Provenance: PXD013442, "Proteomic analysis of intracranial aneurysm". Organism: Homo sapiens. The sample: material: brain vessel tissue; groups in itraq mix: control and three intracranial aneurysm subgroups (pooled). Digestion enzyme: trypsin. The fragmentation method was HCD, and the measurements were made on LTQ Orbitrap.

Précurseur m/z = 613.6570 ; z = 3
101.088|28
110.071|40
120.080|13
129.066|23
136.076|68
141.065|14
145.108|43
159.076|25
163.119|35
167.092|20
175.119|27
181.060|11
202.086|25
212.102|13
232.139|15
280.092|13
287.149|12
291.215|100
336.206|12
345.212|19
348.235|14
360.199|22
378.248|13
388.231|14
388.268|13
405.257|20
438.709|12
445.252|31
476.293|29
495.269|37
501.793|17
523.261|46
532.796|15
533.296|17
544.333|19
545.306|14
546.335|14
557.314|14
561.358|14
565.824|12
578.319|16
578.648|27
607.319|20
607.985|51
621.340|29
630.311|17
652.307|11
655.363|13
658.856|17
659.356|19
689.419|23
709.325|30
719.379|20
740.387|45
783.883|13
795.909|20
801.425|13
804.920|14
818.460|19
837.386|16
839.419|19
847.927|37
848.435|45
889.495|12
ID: [iTRAQ4plex]-SQYE[Carbamidomethyl]QLAEQNRK[iTRAQ4plex] (0.90)
PTMs: an iTRAQ 4-plex tag on the N-terminus, carbamidomethylation on E4 and an iTRAQ 4-plex tag on K12
Molecular formula: C72[13C]6H127N23[15N]2O26
Share of listed intensity explained: 49%
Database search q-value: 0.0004
Protein match: Keratin, type I cytoskeletal 10 (KRT10, P13645)
Residues: 323-334
Neutral mass: 1837.949 Da
Order not shown by the fragments: N10-R11
Peak assignments:
291.215 y1
136.076 imm(Y)
607.985 precursor-NH3 3+
523.261 b3
740.387 y10 2+
145.108 tag ion
495.269 a3
445.252 y6 2+
709.325 b4
689.419 y4
360.199 b2
795.909 y11-NH3 2+
544.333 y3-NH3
818.460 y5
659.356 y9 2+ isotope
345.212 y4 2+
501.793 y7 2+
658.856 y9 2+
837.386 b5
232.139 b1
561.358 y3
557.314 y8-NH3 2+
801.425 y5-NH3
565.824 y8 2+
889.495 y6